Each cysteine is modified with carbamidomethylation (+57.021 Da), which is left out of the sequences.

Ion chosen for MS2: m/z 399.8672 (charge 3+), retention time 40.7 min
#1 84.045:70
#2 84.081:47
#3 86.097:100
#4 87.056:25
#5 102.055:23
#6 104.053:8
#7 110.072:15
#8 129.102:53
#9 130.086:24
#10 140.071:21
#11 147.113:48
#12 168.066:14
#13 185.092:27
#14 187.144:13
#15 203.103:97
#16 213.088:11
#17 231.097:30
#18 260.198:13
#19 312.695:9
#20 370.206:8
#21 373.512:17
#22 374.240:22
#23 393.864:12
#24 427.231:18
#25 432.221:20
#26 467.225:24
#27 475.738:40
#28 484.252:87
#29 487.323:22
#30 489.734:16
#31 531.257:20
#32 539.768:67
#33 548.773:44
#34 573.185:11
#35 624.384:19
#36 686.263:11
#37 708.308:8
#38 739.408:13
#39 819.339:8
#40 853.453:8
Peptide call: TENNDHINLK
Match probability: 80%
Other contenders: TENNN(+0.98)HINLK - 10%
Another sequence also explains some of the peaks.
Observed mass: 1196.580 Da
Annotation under the best match:
84.045 → immonium E-18
84.081 → immonium K-17
86.097 → immonium L/I
87.056 → immonium N
102.055 → immonium E
110.072 → immonium H
129.102 → y1-18
130.086 → y1-17
147.113 → y1
203.103 → a2
213.088 → b2-18
231.097 → b2
260.198 → y2
312.695 → y5^2
370.206 → y6^2
374.240 → y3
393.864 → p-18^3
427.231 → y7^2
475.738 → y8-17^2
484.252 → y8^2
487.323 → y4
539.768 → y9-18^2
548.773 → y9^2
624.384 → y5
739.408 → y6
853.453 → y7

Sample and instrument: Derived from Homo sapiens. The sample: material: glioblastoma cell line cells. Fragmentation = HCD.